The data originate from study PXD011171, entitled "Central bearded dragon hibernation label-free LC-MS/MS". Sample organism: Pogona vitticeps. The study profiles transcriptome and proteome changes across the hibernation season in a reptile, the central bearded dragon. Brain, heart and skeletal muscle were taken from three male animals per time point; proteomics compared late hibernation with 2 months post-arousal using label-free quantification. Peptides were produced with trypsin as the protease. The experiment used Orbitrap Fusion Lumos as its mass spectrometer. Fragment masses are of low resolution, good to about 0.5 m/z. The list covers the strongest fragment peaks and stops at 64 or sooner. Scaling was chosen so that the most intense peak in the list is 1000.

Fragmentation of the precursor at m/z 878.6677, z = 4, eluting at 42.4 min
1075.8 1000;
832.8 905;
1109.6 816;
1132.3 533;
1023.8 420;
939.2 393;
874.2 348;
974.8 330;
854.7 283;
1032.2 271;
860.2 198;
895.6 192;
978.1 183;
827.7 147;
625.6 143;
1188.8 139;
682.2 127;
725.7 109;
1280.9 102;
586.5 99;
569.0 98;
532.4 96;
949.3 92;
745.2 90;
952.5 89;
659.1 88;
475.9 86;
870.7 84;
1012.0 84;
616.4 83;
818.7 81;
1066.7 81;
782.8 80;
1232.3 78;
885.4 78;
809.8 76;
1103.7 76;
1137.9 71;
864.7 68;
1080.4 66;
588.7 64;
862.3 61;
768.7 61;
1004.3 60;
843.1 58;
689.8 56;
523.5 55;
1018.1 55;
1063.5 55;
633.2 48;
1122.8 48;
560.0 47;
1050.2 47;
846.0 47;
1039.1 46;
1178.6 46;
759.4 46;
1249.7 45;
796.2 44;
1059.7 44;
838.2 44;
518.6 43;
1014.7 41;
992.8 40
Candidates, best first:
1. VSPC[+57.0215]HSRQPSIISDASATEGDRSSTPSDINSPR: 99%
Mods: carbamidomethylation on C4 | Formula: C141H231N47O56S | Monoisotopic mass: 3510.6394 Da | Precursor mass error: +0.7 ppm | Matched intensity: 64% | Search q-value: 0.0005 | Order not shown by the fragments: V1-S2, P3-C4, S6-Q8, T18-E19, G20-D21, R22-T25, P26-D28, I29-R33
Assigned peaks: 1075.8 -> y21++; 1109.6 -> y31+++; 1132.3 -> y22++; 1023.8 -> y29+++; 939.2 -> y18++; 874.2 -> precursor-H2O++++; 974.8 -> y19++; 1032.2 -> y20++ or b20-H2O++; 860.2 -> y16++; 895.6 -> y17++; 978.1 -> y28+++; 625.6 -> b11++; 1188.8 -> y23++; 682.2 -> b12++; 725.7 -> b13++; 1280.9 -> y25++; 586.5 -> y5+; 569.0 -> b10++; 745.2 -> y14++; 952.5 -> b8+; 659.1 -> y12++; 818.7 -> b15++; 1066.7 -> y21-H2O++; 1232.3 -> y24++; 885.4 -> y8+; 1249.7 -> b11+